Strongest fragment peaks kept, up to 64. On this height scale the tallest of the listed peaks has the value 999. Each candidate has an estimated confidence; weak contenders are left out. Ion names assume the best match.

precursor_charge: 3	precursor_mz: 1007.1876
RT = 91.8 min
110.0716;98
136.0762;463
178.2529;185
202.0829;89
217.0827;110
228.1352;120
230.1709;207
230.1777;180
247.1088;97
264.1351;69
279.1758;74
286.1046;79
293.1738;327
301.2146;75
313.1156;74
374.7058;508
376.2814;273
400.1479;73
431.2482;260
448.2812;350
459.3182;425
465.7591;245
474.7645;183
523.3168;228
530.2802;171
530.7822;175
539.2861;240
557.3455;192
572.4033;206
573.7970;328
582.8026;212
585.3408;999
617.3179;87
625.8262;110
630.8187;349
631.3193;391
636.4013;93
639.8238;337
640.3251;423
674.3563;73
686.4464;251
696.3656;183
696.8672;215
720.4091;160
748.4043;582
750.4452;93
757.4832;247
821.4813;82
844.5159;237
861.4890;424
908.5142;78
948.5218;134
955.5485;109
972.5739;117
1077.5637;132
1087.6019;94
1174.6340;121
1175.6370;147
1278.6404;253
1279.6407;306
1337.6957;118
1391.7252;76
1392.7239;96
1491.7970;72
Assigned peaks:
585.3408,b3
748.4043,b4
374.7058,b4^2
136.0762,immonium Y
459.3182,y2-CH4SO
861.4890,b5
640.3251,b9^2 iso1
631.3193,b9-H2O^2 iso1
448.2812,b2
630.8187,b9-H2O^2
639.8238,b9^2
573.7970,b8-H2O^2
293.1738,b3^2
1279.6407,b9 iso1
376.2814,y1
431.2482,b5^2
1278.6404,b9
686.4464,y4-CH4SO
757.4832,y5-CH4SO
465.7591,b6-H2O^2
539.2861,b7^2
844.5159,y6-CH4SO
523.3168,y2
696.8672,b10^2 iso1
582.8026,b8^2
230.1709,intact tag
572.4033,y3-CH4SO
557.3455,a3
474.7645,b6^2
696.3656,b10^2
530.7822,b7-H2O^2 iso1
530.2802,b7-H2O^2
720.4091,a4
1175.6370,y9-CH4SO iso1
948.5218,b6
1077.5637,b7
1174.6340,y9-CH4SO
228.1352,int. NI
1337.6957,y10-CH4SO
972.5739,y7-CH4SO
217.0827,int. SE
110.0716,immonium H
1392.7239,b10 iso1
1087.6019,y8-CH4SO
750.4452,y4
636.4013,y3
202.0829,int. SN
821.4813,y5
908.5142,y6
1391.7252,b10
Suggested sequence: [TMT6plex]-AFHYLSESNIVQYSDQSANIM[Oxidation]K[TMT6plex]
Confidence: almost certain, 99%
PTMs: a TMT 6/10/11-plex tag on the N-terminus, oxidation on M21 and a TMT 6/10/11-plex tag on K22
Theoretical neutral mass: 3018.5163 Da
Precursor error: +8.2 ppm
Matched intensity: 90%
Bonds covered: 15 of 21
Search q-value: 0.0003
Source protein: Uroporphyrinogen decarboxylase (URO-D) domain-containing protein (Dhaf_0721, B8FVZ9)
Location: 89-110
Observed mass: 3018.541 Da
Residues the ladder does not order: A1-F2, V11-Q16

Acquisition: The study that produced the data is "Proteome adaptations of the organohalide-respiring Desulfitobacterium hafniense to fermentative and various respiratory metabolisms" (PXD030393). Derived from Desulfitobacterium hafniense DCB-2. The enzyme used for digestion was trypsin. Instrument = Orbitrap Fusion Lumos; fragmentation = HCD.